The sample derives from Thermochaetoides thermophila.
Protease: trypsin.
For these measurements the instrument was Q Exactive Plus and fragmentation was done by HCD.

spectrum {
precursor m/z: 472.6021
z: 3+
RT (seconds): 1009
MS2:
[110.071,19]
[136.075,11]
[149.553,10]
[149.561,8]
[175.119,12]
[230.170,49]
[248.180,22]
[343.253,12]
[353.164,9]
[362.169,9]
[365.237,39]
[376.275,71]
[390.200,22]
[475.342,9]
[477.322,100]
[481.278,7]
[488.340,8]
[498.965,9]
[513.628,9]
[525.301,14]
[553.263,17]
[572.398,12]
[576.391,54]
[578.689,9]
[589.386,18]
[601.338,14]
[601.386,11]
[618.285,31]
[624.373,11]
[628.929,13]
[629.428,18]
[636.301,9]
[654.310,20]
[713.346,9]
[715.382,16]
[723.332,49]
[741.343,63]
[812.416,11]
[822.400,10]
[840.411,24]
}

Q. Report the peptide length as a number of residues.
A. Its length is 8 residues.

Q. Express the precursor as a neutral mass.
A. The expression (m/z − 1.00728) × 3 evaluates to 1414.784 Da.

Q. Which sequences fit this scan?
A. (+229.16)-C(+57.02)YTSVVTK(+229.16) 99%

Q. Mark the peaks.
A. 136.075 (imm. Y), 230.170 (intact tag), 376.275 (y1), 390.200 (b1), 477.322 (y2), 553.263 (b2), 576.391 (y3), 636.301 (b3-H2O), 654.310 (b3), 713.346 (a4), 723.332 (b4-H2O), 741.343 (b4), 812.416 (a5), 822.400 (b5-H2O), 840.411 (b5)

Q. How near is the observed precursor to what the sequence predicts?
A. The m/z should be 472.6038 in theory, so the error is -3.6 ppm.